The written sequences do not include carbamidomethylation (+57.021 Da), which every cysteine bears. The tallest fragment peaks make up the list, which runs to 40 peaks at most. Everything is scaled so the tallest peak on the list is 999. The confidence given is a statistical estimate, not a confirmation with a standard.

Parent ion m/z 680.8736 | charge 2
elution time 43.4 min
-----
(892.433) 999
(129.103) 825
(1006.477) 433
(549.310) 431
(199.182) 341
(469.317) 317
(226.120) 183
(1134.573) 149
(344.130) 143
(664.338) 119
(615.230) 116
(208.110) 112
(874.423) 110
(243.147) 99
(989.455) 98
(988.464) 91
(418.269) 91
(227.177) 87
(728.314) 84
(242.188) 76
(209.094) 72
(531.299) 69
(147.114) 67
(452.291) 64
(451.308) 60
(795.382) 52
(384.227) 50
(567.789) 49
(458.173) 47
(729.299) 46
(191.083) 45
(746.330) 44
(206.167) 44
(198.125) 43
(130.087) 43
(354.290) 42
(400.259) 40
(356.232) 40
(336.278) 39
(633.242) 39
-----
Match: IIKNPMDMGTIK (99%)
Modifications: none
Calculated mass: 1359.7254 Da
Error: +5.3 ppm
Source protein: Bromodomain-containing protein 3 (BRD3, Q15059)
Organism: Homo sapiens
Peak labels: y1-H2O (129.103); y1-NH3 (130.087); y1 (147.114); a2 (199.182); b2 (227.177); y2-H2O (242.188); internal KN (243.147); internal PMD (344.130); internal IKN (356.232); y4-H2O (400.259); y4 (418.269); b4-H2O (451.308); b4-NH3 (452.291); internal NPMD (458.173); b4 (469.317); y5-H2O (531.299); y5 (549.310); y10++ (567.789); internal PMDMGT (633.242); y6 (664.338); y7 (795.382); y8-H2O (874.423); y8 (892.433); y9-H2O (988.464); y9-NH3 (989.455); y9 (1006.477); y10 (1134.573)

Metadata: Sample origin: Homo sapiens. The digestion used trypsin. Fragmentation | HCD.